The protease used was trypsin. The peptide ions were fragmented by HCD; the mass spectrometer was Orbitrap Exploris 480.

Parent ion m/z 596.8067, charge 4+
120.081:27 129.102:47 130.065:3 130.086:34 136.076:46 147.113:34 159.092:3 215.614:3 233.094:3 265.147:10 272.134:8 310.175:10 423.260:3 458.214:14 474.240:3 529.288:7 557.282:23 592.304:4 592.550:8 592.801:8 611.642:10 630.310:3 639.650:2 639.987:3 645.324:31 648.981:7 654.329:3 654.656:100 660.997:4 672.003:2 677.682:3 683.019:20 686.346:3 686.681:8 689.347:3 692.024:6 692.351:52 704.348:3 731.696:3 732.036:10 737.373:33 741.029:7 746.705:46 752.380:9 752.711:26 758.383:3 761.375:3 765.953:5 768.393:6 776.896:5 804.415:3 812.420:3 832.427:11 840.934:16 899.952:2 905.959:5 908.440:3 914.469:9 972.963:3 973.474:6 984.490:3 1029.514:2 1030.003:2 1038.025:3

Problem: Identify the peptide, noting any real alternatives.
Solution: RDWVFGAGMSRRIWNELYK (confidence 0.99)

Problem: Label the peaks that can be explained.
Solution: imm(F) 120.08; y1-H2O 129.10; y1-NH3 130.09; imm(Y) 136.08; y1 147.11; imm(W) 159.09; b2 272.13; y2 310.18; y3 423.26; b3 458.21; a4 529.29; b4 557.28; precursor-H2O^4+ 592.30; precursor-NH3^4+ 592.55; precursor-NH3^4+ 13C 592.80; b15^3+ 611.64; b16^3+ 654.66; b5-H2O 686.35; b17^3+ 692.35; b5 704.35; b18^3+ 746.71; b13-NH3^2+ 758.38; b6 761.38; y12-NH3^2+ 768.39; y13^2+ 812.42; y14-NH3^2+ 832.43; y14^2+ 840.93; y15-NH3^2+ 905.96; b15-NH3^2+ 908.44; y15^2+ 914.47; b16-NH3^2+ 972.96; b17-NH3^2+ 1029.51; b17^2+ 1038.03

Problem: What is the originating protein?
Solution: Nucleolar GTP-binding protein 2 (LOC113501444, A0A7E5WCK4), residues 199 to 217.

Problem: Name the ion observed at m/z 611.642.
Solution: m/z 611.642 is b15^3+: the first 15 residues (RDWVFGAGMSRRIWN), charge 3+.

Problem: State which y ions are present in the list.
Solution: y1, y2, y3, y13, y14 and y15.

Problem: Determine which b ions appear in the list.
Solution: b2, b3, b4, b5, b6, b15, b16, b17 and b18.